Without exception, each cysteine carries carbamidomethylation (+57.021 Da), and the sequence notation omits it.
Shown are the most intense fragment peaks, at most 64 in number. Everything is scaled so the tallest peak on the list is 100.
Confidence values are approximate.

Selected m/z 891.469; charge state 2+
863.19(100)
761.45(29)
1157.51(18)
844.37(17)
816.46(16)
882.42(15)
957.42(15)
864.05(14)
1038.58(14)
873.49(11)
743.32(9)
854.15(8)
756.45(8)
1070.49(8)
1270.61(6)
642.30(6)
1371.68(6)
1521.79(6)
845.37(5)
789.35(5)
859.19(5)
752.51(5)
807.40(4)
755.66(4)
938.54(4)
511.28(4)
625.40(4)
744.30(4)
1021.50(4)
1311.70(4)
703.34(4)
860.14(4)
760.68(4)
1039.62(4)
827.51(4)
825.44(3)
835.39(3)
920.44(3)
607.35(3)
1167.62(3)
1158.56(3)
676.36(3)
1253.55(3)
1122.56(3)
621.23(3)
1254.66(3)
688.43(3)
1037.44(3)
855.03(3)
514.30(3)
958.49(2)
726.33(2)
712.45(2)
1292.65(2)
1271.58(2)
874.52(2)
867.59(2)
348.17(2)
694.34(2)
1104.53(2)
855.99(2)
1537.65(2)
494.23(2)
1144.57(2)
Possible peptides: {"APELTLSLLTTMYNSK": 0.99}
Modifications: none
Calculated mass: 1780.9281 Da
Share of listed intensity explained: 35%
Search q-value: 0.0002
Observed mass: 1780.923 Da
What each peak is: {"1157.51": "y10+", "844.37": "y7+", "882.42": "precursor-H2O++", "957.42": "y8+", "743.32": "y6+", "1070.49": "y9+", "1270.61": "y11+", "642.30": "y5+", "1371.68": "y12+", "845.37": "y7+ isotope", "938.54": "b9+", "511.28": "y4+", "625.40": "b6+", "744.30": "y6+ isotope", "1021.50": "b10-H2O+", "1039.62": "b10+", "825.44": "b8+", "920.44": "b9-H2O+", "607.35": "b6-H2O+", "1158.56": "y10+ isotope", "1122.56": "b11-H2O+", "958.49": "y8+ isotope", "726.33": "y6-NH3+", "712.45": "b7+", "348.17": "y3+", "694.34": "b7-H2O+"}

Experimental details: Experimental condition: run type: standard; material: synthetic tryptic peptide pool. MS instrument: Orbitrap Fusion ETD | fragmentation: CID. Fragment m/z values are accurate only to about 0.5. The peptides are synthetic standards.